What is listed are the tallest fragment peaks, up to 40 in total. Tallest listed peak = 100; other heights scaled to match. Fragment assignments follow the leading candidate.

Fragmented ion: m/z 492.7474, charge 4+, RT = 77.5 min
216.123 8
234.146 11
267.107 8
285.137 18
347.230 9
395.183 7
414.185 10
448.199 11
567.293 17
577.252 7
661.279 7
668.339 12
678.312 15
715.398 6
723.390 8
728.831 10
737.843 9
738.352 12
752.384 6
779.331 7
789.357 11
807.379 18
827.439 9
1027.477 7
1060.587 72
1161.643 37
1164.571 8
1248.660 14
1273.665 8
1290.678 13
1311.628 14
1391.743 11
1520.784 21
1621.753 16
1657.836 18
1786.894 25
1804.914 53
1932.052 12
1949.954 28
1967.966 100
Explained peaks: y2 at 234.146, internal FH at 285.137, y3 at 347.230, internal FHE at 414.185, b3 at 448.199, internal PRPTD at 567.293, b4 at 577.252, b12-H2O^2 at 728.831, b12^2 at 737.843, y13-NH3^2 at 752.384, y9 at 1060.587, y10 at 1161.643, y11-NH3 at 1273.665, y11 at 1290.678, y12 at 1391.743, y13 at 1520.784, b13 at 1621.753, y14 at 1657.836, y15-H2O at 1786.894, y15 at 1804.914, precursor at 1967.966
First choice: YFHETETPRPTDFLSK (very high, 99%)
Mods: none; Mass error: +9.1 ppm; Share of listed intensity explained: 70%; Measured neutral mass: 1966.960 Da; Residues the ladder does not order: P8-D12, S15-K16

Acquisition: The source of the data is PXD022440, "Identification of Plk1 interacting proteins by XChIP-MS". The sample analysed here came from Xenopus laevis. Sample details: material: chromatin immunoprecipitate from sperm nuclei replicated in egg extract; extract: formaldehyde cross-linked chromatin immunoprecipitation, in-gel tryptic digest. enzyme=trypsin. These spectra were measured on TripleTOF 4600.